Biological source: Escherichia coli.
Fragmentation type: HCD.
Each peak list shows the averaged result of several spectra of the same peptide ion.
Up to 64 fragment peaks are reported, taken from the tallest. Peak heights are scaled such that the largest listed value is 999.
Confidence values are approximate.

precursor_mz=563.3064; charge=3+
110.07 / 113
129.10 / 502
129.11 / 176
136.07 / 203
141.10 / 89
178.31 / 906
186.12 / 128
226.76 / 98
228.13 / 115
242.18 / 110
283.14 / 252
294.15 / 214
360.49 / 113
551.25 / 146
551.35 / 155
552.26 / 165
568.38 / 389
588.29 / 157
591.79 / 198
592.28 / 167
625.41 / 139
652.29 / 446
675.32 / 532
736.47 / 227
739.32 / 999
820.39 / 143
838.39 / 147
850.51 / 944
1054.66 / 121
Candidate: LKLNVPANVSTEQM(ox)K (confident)
Modified residues: oxidation on M14; Chemical formula: C72H126N20O24S; Bond coverage: 8 of 14; Organism: Escherichia coli
Fragment ions:
ion	m/z
y6	739.32
b8	850.51
y6-CH4SO	675.32
y1-H2O	129.10
y5	652.29
b5	568.38
int PAN	283.14
b7	736.47
y2	294.15
y10-NH3^2+	552.26
y5-CH4SO	588.29
b5-NH3	551.35
y7	838.39
y4	551.25
y7-H2O	820.39
int LN	228.13
b2	242.18